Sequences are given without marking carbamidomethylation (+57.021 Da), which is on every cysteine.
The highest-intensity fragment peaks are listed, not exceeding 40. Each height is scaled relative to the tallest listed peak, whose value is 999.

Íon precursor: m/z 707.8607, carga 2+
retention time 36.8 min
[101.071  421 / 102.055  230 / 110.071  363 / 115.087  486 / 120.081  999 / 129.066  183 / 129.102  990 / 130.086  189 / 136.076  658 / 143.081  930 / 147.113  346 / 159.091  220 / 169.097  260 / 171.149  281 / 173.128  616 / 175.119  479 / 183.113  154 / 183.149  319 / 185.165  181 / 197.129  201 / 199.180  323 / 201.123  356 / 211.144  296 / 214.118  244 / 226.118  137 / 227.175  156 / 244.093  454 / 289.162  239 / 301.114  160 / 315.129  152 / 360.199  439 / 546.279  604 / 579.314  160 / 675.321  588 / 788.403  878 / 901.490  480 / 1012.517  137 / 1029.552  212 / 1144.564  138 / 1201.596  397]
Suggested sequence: AAAGDQLLEWANR 99%
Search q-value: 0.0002
Protein's organism: Roseburia intestinalis
Fragment annotation:
immonium Q 101.071
immonium E 102.055
a2 115.087
AG internal 129.066
b2 143.081
immonium W 159.091
y1 175.119
LL-28 internal 199.180
b3 214.118
LL internal 227.175
DQ internal 244.093
y2 289.162
GDQ internal 301.114
AAGD internal 315.129
y3 360.199
y4 546.279
y5 675.321
y6 788.403
y7 901.490
y8-17 1012.517
y8 1029.552
y9 1144.564
y10 1201.596

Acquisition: Organism of origin: Roseburia intestinalis L1-82. Mid-exponential cultures; bead-beating lysis, TCA precipitation, SDS-PAGE cut into five slices, in-gel tryptic digestion, C18 ZipTip desalting; nanoLC-MS/MS on Q Exactive; MaxQuant label-free quantification. Experimental condition: strain: L1-82; genome: PRJNA30005; medium: YCFA with 0.5% acetylated galactoglucomannan; time: mid-exponential phase. Protease used: trypsin. Acquisition details: instrument Q Exactive, fragmentation HCD.